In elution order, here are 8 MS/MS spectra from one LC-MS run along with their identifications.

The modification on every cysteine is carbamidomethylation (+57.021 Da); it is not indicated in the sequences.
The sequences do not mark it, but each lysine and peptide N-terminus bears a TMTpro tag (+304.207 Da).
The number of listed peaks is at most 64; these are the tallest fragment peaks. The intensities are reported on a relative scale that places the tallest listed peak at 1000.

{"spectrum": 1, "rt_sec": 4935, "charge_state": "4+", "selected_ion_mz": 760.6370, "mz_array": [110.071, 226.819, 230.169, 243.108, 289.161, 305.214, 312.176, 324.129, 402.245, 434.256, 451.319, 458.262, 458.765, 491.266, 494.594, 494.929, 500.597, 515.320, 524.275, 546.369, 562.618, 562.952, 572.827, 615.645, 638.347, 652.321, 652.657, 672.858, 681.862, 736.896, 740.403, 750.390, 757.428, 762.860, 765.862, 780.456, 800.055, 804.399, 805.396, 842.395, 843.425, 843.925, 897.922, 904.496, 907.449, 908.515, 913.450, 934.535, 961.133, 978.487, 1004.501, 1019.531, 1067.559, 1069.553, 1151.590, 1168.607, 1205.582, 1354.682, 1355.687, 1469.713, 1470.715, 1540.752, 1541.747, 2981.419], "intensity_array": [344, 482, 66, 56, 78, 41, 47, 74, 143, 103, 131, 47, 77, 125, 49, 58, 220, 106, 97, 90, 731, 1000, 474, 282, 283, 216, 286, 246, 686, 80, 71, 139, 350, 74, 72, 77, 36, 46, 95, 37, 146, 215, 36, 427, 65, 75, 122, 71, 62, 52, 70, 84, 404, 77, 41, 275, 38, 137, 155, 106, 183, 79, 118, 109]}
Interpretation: EYKDMSHADWTYFNQLLNR
Estimated probability: 0.99
Labelled peaks: 110.071 -> imm. H, 243.108 -> NQ internal, 289.161 -> y_2, 305.214 -> cleaved tag, 324.129 -> HAD internal, 402.245 -> y_3, 434.256 -> b_1, 500.597 -> b_7³⁺, 524.275 -> b_8³⁺, 562.618 -> b_9³⁺, 562.952 -> b_9³⁺ iso1, 572.827 -> b_4²⁺, 638.347 -> b_5²⁺, 652.321 -> y_18⁴⁺, 672.858 -> b_6-H2O²⁺, 681.862 -> b_6²⁺, 740.403 -> y_6-NH3, 750.390 -> b_7²⁺, 757.428 -> y_6, 843.425 -> b_9²⁺, 843.925 -> b_9²⁺ iso1, 904.496 -> y_7, 1067.559 -> y_8, 1151.590 -> y_9-NH3, 1168.607 -> y_9, 1354.682 -> y_10, 1355.687 -> y_10 iso1, 1469.713 -> y_11, 1470.715 -> y_11 iso1, 1540.752 -> y_12, 1541.747 -> y_12 iso1

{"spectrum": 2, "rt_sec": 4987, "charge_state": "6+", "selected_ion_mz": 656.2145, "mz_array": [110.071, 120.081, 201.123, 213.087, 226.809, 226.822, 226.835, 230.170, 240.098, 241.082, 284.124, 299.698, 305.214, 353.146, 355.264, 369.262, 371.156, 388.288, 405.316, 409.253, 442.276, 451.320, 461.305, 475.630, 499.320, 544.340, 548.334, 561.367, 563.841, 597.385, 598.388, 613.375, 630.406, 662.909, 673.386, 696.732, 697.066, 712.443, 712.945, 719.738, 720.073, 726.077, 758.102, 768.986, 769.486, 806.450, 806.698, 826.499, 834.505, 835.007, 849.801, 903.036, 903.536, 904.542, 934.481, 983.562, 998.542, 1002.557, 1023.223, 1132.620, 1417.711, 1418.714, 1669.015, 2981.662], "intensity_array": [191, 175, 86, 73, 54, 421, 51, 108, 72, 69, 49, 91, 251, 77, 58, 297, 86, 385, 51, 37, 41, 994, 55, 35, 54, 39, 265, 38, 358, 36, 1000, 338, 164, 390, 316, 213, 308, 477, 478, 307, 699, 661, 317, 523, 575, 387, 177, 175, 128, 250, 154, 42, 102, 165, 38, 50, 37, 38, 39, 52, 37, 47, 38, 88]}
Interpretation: KPYEVVVLMHPDASLEEQKDLFK
Estimated probability: 0.99
Labelled peaks: 110.071 -> imm. H, 120.081 -> imm. F, 201.123 -> SL internal, 213.087 -> PD internal, 284.124 -> PDA internal, 299.698 -> y_2²⁺, 305.214 -> cleaved tag, 369.262 -> b_1²⁺, 371.156 -> PDAS internal, 451.320 -> y_1, 499.320 -> b_3²⁺, 548.334 -> KD internal, 561.367 -> QK internal, 563.841 -> b_4²⁺, 598.388 -> y_2, 613.375 -> b_5²⁺, 662.909 -> b_6²⁺, 696.732 -> b_13³⁺, 697.066 -> b_13³⁺ iso1, 712.443 -> b_7²⁺, 712.945 -> b_7²⁺ iso1, 768.986 -> b_8²⁺, 769.486 -> b_8²⁺ iso1, 806.450 -> b_16³⁺, 826.499 -> y_4, 834.505 -> b_9²⁺, 835.007 -> b_9²⁺ iso1, 903.036 -> b_10²⁺

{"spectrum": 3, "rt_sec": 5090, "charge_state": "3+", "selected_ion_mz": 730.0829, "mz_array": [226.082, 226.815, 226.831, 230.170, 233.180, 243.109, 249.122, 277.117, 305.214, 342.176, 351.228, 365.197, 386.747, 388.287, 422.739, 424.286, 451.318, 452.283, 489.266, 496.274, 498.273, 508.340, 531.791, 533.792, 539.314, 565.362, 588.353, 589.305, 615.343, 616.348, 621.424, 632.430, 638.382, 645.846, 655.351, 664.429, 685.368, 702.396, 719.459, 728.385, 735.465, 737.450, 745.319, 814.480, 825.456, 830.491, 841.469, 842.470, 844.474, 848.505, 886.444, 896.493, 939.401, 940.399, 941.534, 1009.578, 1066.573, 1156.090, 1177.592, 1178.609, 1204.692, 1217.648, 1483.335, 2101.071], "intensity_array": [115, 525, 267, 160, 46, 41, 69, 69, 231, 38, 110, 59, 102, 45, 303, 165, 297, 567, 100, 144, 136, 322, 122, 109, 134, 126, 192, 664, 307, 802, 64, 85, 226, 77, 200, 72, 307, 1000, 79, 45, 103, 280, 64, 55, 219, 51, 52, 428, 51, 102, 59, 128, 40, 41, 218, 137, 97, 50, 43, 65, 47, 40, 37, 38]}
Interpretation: LTLSEM(ox)AILAGLPQAPSR
Estimated probability: 0.90
Labelled peaks: 305.214 -> cleaved tag, 342.176 -> y_3-NH3, 588.353 -> y_12-H2O²⁺, 632.430 -> b_3, 655.351 -> y_6, 719.459 -> b_4, 825.456 -> y_8, 830.491 -> b_5-H2O, 848.505 -> b_5, 896.493 -> y_9, 1009.578 -> y_10, 1066.573 -> b_7

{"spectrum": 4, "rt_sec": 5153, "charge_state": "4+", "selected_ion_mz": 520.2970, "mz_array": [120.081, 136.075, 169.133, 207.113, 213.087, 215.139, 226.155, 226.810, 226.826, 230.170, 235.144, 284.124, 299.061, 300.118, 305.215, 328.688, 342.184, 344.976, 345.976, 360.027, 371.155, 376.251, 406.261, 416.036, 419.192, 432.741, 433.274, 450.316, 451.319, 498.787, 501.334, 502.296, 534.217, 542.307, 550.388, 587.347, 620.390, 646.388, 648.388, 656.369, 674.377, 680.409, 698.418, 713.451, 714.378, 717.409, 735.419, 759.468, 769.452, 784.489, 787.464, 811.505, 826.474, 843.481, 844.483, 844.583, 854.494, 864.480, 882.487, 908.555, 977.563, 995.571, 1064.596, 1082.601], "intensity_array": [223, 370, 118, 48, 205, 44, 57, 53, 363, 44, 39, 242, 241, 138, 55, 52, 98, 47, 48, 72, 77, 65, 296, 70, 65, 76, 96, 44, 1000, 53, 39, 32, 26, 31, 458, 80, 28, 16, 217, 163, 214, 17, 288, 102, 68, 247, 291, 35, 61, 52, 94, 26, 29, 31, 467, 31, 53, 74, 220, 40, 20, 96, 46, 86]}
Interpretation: TIESFLSPDAYVK
Estimated probability: 0.99
Labelled peaks: 120.081 -> imm. F, 136.075 -> imm. Y, 213.087 -> PD internal, 284.124 -> PDA internal, 300.118 -> SPD internal, 305.215 -> cleaved tag, 371.155 -> SPDA internal, 406.261 -> b_1, 451.319 -> y_1, 498.787 -> y_6²⁺, 501.334 -> b_2-H2O, 542.307 -> y_7²⁺, 550.388 -> y_2, 620.390 -> a_3, 648.388 -> b_3, 713.451 -> y_3, 717.409 -> b_4-H2O, 735.419 -> b_4, 784.489 -> y_4, 854.494 -> a_5, 864.480 -> b_5-H2O, 882.487 -> b_5, 977.563 -> b_6-H2O, 995.571 -> b_6, 1064.596 -> b_7-H2O, 1082.601 -> b_7

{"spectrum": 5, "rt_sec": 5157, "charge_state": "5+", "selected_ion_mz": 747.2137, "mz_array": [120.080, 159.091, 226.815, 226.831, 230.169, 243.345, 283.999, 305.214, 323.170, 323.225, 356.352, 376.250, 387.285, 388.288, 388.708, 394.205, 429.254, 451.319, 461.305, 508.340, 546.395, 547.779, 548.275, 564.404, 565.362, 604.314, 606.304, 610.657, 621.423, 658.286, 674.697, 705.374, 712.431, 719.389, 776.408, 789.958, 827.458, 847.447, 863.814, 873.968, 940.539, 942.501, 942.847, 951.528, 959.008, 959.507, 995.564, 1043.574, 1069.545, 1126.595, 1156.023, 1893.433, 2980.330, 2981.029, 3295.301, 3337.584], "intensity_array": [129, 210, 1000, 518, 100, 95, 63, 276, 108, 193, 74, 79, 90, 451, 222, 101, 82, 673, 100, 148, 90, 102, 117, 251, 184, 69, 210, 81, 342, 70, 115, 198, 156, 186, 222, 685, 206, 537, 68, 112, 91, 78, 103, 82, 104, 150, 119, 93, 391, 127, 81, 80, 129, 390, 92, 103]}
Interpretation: GEDVAAWLKPAATAPSAPSYTVIDFNK
Estimated probability: 0.90
Labelled peaks: 120.080 -> imm. F, 159.091 -> imm. W, 305.214 -> cleaved tag, 451.319 -> y_1, 548.275 -> PSYTV internal, 565.362 -> y_2, 606.304 -> b_3, 705.374 -> b_4, 712.431 -> y_3, 776.408 -> b_5, 789.958 -> b_9²⁺, 827.458 -> y_4, 847.447 -> b_6, 940.539 -> y_5, 951.528 -> b_13-NH3²⁺, 995.564 -> b_14²⁺

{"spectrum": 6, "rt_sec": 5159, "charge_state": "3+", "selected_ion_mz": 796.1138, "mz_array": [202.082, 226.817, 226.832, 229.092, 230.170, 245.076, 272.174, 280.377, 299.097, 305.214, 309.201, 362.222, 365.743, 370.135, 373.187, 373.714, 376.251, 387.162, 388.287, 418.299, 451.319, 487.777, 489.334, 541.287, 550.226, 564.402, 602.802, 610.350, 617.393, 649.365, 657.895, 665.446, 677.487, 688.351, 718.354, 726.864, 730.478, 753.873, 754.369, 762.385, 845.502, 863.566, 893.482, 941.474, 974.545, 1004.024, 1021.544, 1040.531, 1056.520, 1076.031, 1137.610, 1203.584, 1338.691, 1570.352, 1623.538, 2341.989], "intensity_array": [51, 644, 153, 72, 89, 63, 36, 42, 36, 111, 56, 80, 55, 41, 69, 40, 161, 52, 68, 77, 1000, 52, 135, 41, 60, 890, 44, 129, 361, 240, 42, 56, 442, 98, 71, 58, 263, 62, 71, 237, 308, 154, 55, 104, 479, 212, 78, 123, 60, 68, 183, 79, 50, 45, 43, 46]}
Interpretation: ALQLDEYSNNAWLLK
Estimated probability: 0.99
Labelled peaks: 202.082 -> SN internal, 229.092 -> NN internal, 245.076 -> DE internal, 305.214 -> cleaved tag, 376.251 -> b_1, 387.162 -> SNNA internal, 451.319 -> y_1, 489.334 -> b_2, 564.402 -> y_2, 617.393 -> b_3, 677.487 -> y_3, 730.478 -> b_4, 845.502 -> b_5, 863.566 -> y_4, 974.545 -> b_6, 1137.610 -> b_7, 1338.691 -> b_9

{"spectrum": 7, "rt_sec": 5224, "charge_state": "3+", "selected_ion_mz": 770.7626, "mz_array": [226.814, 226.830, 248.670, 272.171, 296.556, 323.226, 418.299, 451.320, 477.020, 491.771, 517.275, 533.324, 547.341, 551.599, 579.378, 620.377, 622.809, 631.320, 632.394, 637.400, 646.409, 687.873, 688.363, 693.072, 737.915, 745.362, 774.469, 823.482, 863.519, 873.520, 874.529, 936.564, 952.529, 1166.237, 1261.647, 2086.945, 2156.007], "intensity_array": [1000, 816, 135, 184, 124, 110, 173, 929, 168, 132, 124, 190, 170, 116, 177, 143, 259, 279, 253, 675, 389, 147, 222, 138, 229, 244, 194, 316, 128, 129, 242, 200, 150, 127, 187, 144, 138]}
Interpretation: LEVGSNENNILWWK
Estimated probability: 0.99
Labelled peaks: 418.299 -> b_1, 451.320 -> y_1, 547.341 -> b_2, 620.377 -> y_2-NH3, 637.400 -> y_2, 646.409 -> b_3, 823.482 -> y_3, 936.564 -> y_4, 1261.647 -> b_9

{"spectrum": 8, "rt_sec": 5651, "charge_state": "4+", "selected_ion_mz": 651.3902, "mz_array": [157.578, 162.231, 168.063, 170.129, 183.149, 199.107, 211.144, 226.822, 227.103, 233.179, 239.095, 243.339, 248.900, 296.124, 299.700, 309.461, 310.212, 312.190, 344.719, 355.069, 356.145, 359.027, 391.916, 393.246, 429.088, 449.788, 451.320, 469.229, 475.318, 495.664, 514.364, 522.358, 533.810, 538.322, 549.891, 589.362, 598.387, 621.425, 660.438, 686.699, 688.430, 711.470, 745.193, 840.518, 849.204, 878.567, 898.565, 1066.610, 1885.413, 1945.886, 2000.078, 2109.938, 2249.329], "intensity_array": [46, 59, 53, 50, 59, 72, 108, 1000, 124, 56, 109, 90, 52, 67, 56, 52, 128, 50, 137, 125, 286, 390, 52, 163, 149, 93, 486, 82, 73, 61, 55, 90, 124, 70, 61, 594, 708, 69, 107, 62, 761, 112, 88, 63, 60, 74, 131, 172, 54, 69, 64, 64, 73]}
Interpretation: VANVPLVLDTPLPEELFK
Estimated probability: 0.99
Labelled peaks: 183.149 -> PL-CO internal, 199.107 -> TP internal, 211.144 -> PL internal, 227.103 -> PE internal, 299.700 -> y_2²⁺, 310.212 -> VPL internal, 312.190 -> TPL internal, 356.145 -> PEE internal, 451.320 -> y_1, 469.229 -> LPEE internal, 475.318 -> b_2, 533.810 -> y_6²⁺, 538.322 -> PLVLD internal, 589.362 -> b_3, 598.387 -> y_2, 660.438 -> a_4, 688.430 -> b_4, 711.470 -> y_3, 840.518 -> y_4, 898.565 -> b_6, 1066.610 -> y_6

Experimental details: The sample was taken from Bdellovibrio bacteriovorus HD100. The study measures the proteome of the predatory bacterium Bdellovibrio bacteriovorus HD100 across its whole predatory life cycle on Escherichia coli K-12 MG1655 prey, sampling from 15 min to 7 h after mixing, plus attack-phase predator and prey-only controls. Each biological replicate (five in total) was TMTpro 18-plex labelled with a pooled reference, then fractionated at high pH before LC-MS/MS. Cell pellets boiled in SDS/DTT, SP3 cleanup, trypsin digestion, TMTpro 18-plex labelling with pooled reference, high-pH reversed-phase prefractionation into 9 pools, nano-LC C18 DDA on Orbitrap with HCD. Experimental condition: strain: HD100 and K-12 MG1655; material: cell pellet; genotype: wild type; medium: Ca/HEPES buffer. The protease here was trypsin. Instrument used: Orbitrap Fusion Lumos.